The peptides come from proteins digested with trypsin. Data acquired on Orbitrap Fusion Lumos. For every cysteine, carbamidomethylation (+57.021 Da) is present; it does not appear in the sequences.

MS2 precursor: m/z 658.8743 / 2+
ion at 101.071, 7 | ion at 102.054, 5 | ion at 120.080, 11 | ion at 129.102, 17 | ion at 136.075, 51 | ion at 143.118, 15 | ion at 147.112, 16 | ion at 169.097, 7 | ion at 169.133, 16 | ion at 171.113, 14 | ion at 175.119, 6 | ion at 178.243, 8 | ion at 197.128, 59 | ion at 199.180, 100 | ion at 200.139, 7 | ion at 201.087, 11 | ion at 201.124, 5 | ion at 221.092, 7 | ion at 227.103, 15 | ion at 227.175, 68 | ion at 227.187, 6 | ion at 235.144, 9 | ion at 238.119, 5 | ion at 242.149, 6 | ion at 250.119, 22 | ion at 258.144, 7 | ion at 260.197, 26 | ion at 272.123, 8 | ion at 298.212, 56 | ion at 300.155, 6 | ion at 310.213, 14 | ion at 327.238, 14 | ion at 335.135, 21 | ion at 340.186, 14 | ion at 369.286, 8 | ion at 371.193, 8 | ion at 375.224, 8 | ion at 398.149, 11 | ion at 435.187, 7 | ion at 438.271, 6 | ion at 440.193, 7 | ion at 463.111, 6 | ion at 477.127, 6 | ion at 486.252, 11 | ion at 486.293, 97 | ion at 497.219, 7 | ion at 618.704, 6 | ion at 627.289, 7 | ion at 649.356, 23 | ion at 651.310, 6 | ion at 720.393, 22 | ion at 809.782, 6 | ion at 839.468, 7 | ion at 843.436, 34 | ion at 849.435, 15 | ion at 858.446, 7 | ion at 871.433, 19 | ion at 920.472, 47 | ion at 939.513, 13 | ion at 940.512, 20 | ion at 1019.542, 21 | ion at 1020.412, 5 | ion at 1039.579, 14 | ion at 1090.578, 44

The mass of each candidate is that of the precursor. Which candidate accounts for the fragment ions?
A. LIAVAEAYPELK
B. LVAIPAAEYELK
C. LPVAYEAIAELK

Answer: A, LIAVAEAYPELK.

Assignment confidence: confident, 99%
Peak assignments:
a2 199.180
y4 486.293
b2 227.175
b3 298.212
Imm-Y 136.075
y8 920.472
y10 1090.578
y2 260.197
y5 649.356
y6 720.393
y9 1019.542
y1-H2O 129.102
y1 147.112
AV-CO internal 143.118
y7 849.435
PE internal 227.103
PEL internal 340.186
AV internal 171.113
AE internal 201.087
AVAE internal 371.193
AEA internal 272.123
AEAY internal 435.187
VAE internal 300.155
AVA internal 242.149
Imm-E 102.054